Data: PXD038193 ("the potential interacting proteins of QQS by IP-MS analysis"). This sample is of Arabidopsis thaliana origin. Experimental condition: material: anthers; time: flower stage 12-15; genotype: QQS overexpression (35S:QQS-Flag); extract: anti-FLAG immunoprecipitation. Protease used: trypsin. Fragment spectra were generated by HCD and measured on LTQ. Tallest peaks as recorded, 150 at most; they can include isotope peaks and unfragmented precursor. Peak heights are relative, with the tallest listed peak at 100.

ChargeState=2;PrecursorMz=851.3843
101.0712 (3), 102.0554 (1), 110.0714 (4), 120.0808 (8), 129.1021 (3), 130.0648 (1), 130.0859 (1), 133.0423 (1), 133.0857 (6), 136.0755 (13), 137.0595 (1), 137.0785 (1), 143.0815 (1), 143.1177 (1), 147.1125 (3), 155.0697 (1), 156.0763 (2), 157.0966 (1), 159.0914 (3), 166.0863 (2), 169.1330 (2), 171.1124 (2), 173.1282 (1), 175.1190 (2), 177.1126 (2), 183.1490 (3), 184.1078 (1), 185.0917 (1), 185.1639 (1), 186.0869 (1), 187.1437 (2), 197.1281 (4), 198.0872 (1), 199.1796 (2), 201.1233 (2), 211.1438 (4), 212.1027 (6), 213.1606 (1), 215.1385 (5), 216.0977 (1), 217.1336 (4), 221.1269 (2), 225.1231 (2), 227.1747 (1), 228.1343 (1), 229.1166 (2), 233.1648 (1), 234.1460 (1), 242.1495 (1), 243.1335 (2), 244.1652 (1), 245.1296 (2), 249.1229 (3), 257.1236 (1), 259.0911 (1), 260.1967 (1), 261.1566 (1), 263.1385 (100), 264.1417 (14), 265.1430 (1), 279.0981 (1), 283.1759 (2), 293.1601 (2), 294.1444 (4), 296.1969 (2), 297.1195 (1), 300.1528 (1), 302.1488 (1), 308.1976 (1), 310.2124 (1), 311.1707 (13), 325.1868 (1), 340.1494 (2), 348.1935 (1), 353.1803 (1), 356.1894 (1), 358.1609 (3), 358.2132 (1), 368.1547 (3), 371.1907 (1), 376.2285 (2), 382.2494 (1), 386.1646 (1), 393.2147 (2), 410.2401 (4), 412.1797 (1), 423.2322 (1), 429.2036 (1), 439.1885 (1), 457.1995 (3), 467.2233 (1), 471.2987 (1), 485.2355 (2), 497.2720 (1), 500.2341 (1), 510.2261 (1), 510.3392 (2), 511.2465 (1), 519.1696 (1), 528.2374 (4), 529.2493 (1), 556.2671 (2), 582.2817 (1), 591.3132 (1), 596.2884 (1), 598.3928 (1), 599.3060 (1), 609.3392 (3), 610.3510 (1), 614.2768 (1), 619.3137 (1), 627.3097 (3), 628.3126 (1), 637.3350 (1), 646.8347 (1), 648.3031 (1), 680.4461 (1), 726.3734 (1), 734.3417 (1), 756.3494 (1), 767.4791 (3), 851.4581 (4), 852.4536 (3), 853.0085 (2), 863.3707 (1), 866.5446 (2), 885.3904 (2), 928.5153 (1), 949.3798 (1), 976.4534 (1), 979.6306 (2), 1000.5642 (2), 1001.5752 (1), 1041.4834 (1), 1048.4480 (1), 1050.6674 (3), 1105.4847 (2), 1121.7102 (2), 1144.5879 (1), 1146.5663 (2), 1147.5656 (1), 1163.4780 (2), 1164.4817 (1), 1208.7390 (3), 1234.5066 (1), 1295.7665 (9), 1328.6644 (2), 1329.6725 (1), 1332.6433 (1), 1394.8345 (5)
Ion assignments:
mz,ion
166.0863,y1
263.1385,y2
376.2285,y3
143.0815,b2
386.1646,b5
457.1995,b6
528.2374,b7
627.3097,b8
756.3494,b9
885.3904,b10
1048.4480,b11
1163.4780,b12
245.1296,y2-H2O
358.2132,y3-H2O
368.1547,b5-H2O
439.1885,b6-H2O
510.2261,b7-H2O
143.1177,AV-CO internal
171.1124,AV internal
183.1490,LP-CO internal
186.0869,GGA internal
201.1233,VE-CO internal
211.1438,LP internal
229.1166,VE internal
242.1495,AAV internal
257.1236,GGAA internal
259.0911,EE internal
279.0981,YD internal
300.1528,AVE internal
340.1494,VEE-H2O internal
358.1609,VEE internal
371.1907,AAVE internal
102.0554,immonium E
120.0808,immonium F
136.0755,immonium Y
137.0785,immonium Y M+1
264.1417,y2 M+1
265.1430,y2 M+2
628.3126,b8 M+1
1164.4817,b12 M+1
Call: AAEGGAAVEEYDYLPF
Match confidence: 99%
Calculated monoisotopic mass: 1700.7570 Da
Share of listed intensity explained: 48%
Precursor neutral mass: 1700.754 Da
Order taken from the database: E3-G5